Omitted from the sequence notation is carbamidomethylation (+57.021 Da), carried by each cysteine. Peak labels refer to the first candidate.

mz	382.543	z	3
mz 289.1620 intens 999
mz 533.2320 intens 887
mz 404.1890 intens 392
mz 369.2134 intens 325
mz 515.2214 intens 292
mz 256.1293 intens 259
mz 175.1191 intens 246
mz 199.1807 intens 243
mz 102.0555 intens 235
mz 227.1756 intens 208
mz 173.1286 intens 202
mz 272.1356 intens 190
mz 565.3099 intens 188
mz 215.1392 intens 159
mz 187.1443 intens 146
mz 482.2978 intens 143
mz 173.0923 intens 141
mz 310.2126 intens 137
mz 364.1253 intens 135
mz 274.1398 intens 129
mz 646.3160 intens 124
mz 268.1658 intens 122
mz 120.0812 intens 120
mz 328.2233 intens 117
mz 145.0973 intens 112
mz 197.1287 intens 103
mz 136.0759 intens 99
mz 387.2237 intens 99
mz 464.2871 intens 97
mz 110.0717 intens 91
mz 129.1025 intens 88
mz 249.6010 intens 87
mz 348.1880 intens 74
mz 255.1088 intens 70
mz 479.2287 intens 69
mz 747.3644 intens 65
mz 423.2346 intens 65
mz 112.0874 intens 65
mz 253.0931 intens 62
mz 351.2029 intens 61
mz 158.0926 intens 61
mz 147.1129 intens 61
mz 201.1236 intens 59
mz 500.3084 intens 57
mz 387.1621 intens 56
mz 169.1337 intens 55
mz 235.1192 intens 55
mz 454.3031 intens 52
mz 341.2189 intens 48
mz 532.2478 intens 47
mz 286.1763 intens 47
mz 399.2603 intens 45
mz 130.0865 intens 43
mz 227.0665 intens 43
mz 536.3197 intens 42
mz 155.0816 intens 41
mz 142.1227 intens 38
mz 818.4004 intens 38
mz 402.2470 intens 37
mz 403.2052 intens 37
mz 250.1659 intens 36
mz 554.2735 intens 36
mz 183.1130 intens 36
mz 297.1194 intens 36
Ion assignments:
* 102.0555 = E immonium
* 112.0874 = R-NH3 immonium
* 145.0973 = internal TA-CO
* 155.0816 = internal TA-H2O
* 158.0926 = y1-NH3
* 173.0923 = internal TA
* 175.1191 = y1
* 187.1443 = internal LT-CO
* 197.1287 = internal LT-H2O
* 199.1807 = a2
* 215.1392 = internal LT
* 227.1756 = b2
* 256.1293 = internal TAT-H2O
* 268.1658 = internal LTA-H2O
* 272.1356 = y2-NH3
* 274.1398 = internal TAT
* 286.1763 = internal LTA
* 289.1620 = y2
* 310.2126 = b3-H2O
* 328.2233 = b3
* 387.1621 = y3-NH3
* 387.2237 = internal LTAT
* 399.2603 = b4
* 404.1890 = y3
* 482.2978 = b5-H2O
* 500.3084 = b5
* 515.2214 = y4-H2O
* 533.2320 = y4
* 646.3160 = y5
* 747.3644 = y6
* 818.4004 = y7
Call: ILTATIEN[Deamidated]NR
Confidence: 99%
Also possible: none close
Modified residues: deamidation on N8; Formula: C48H84N14O18; Calculated mass: 1144.6088 Da; Explained intensity: 70%; Taxon: Homo sapiens; Stretches of unproven order: none

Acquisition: The sample is from Homo sapiens. Experimental condition: material: saliva; clinical group: healthy; fraction: 1. Enzymatic digestion was performed using trypsin. Ions fragmented via HCD.